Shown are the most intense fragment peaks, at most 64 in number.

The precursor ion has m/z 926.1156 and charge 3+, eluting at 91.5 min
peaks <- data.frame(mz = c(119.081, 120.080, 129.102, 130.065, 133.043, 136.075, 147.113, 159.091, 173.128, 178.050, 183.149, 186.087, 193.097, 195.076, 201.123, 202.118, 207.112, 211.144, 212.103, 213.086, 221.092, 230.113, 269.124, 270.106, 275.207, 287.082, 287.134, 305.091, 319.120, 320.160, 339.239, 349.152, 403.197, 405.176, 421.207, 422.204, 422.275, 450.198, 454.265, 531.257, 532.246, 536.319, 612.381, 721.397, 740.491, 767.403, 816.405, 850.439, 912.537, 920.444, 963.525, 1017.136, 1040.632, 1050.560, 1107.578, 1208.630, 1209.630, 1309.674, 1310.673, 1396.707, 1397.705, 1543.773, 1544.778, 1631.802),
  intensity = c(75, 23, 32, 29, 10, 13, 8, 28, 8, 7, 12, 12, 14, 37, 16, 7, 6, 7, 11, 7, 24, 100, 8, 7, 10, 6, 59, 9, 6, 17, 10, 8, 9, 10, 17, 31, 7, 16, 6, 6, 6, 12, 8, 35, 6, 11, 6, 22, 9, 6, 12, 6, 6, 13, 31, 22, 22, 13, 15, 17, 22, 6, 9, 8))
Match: NDFNHELTEFGMDSVKGDKPVVAAR
Confidence in the match: tentative
Neutral mass: 2775.325 Da
Explained peaks:
- 612.381: y6+
- 740.491: y7+ +K
- 912.537: y9+ +GD
- 1040.632: y10+ +K
- 349.152: a3+
- 920.444: precursor-NH3+++
- 120.080: F immonium

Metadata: The sample under study is from Dreissena rostriformis bugensis. Sample conditions: material: digestive gland. enzyme=trypsin. Acquisition was done on Q Exactive HF-X.